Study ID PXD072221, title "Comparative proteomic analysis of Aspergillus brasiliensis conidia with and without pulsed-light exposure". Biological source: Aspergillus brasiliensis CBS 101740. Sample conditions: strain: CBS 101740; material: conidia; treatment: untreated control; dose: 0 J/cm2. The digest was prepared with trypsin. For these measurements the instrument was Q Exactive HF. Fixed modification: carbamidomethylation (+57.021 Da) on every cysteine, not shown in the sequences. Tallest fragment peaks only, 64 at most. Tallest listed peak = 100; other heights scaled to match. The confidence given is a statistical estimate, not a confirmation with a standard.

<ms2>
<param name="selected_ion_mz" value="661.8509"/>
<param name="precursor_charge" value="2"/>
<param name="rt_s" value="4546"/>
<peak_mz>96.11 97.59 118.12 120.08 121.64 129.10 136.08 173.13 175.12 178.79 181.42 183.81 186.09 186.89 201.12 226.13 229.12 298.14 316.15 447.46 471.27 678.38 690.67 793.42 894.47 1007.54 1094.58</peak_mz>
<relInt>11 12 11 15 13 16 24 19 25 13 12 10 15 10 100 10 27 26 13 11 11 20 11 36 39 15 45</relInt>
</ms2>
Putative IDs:
* DISLTDYVQIR - secure, 99%
Mods: none; Formula: C58H95N15O20; Precursor error: -0.4 ppm; Explained intensity: 65%; Protein match: Small ribosomal subunit protein uS7 domain-containing protein (ASPBRDRAFT_72734, A0A1L9URN2); Residues: 45-55; Observed mass: 1321.687 Da; Residues whose order the peaks leave open: D1-I2, Y7-I10
Fragment matches:
ion	m/z
a2	201.12
y9	1094.58
y7	894.47
y6	793.42
b2	229.12
b3-H2O	298.14
y1	175.12
Y immonium	136.08
y5	678.38
y8	1007.54
b3	316.15